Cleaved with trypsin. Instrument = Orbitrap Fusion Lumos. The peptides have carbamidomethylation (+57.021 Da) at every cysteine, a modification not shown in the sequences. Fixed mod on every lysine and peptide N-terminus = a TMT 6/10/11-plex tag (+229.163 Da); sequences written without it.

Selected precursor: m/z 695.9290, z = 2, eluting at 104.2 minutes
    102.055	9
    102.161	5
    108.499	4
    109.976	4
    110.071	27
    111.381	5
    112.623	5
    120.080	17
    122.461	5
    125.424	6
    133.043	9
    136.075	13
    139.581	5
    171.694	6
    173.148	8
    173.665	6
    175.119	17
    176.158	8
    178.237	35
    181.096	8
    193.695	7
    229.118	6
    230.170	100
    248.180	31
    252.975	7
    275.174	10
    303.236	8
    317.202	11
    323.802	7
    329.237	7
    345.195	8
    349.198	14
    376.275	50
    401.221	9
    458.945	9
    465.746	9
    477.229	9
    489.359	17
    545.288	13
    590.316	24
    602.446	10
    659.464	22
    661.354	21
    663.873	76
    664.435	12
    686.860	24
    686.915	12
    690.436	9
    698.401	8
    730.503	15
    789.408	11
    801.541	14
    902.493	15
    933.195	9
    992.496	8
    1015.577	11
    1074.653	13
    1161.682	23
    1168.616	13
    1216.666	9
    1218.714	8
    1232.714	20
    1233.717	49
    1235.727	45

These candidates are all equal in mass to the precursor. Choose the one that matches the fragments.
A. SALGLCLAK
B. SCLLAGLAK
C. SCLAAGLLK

C fits best. Matched b and y ions stand at 4 for A, 7 for B and 14 for C.

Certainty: 0.99
Fragment ions: 133.043 [immonium C(cam)], 230.170 [whole tag], 317.202 [b1], 376.275 [y1], 477.229 [b2], 489.359 [y2], 590.316 [b3], 602.446 [y3], 659.464 [y4], 661.354 [b4], 686.915 [p-H2O++], 730.503 [y5], 789.408 [b6], 801.541 [y6], 902.493 [b7], 1015.577 [b8], 1074.653 [y8]